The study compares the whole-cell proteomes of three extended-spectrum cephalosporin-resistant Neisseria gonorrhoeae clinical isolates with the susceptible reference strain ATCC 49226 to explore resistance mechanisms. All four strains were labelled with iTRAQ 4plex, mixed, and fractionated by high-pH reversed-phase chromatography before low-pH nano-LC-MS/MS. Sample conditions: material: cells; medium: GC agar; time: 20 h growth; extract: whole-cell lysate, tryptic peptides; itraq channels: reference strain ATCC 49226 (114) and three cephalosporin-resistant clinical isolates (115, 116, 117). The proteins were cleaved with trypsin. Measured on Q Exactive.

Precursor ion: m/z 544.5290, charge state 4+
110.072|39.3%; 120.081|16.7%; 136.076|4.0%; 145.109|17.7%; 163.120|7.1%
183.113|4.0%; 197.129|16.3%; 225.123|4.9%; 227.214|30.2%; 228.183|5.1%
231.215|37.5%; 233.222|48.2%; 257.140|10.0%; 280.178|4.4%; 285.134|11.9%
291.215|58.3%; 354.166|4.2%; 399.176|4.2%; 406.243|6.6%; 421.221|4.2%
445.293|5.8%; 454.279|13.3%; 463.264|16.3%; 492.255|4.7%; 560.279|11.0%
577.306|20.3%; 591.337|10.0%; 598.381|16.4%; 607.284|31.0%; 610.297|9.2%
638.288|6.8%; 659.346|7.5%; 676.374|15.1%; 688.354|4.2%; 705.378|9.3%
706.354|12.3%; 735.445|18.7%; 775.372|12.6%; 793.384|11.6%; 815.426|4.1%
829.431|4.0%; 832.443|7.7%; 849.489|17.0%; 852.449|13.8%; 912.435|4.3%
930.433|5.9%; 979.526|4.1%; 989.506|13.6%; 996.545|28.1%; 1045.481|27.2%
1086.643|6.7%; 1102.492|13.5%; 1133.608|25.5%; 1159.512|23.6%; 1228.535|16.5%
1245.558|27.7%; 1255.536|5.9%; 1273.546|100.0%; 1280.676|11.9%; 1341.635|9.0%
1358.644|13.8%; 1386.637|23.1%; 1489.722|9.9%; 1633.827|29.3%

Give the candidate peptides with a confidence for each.
(itraq4)-FEADVSHDGGNLIVNGDK(itraq4), 0.99

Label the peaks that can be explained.
immonium H (110.07) | immonium F (120.08) | whole tag (145.11) | y1 (291.22) | y2 (406.24) | b2 (421.22) | y3 (463.26) | b3 (492.26) | y4-NH3 (560.28) | y4 (577.31) | b4 (607.28) | y5-NH3 (659.35) | y5 (676.37) | b5 (706.35) | b6-H2O (775.37) | b6 (793.38) | b7-H2O (912.44) | b7 (930.43) | b8 (1045.48) | b9 (1102.49) | b10 (1159.51) | a11 (1245.56) | b11-H2O (1255.54) | b11 (1273.55) | a12 (1358.64) | b12 (1386.64)

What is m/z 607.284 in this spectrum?
Assignment for m/z 607.284: b4, i.e. the first 4 residues (FEAD), charge 1+.

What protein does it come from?
Glyceraldehyde-3-phosphate dehydrogenase (gap_1, A0AAX2C0Y2), residues 57 to 74 (other genes whose proteins hold it: 3).

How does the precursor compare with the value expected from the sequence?
The calculated m/z is 544.5285, so the error is +1.0 ppm.

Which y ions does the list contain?
y1, y2, y3, y4 and y5.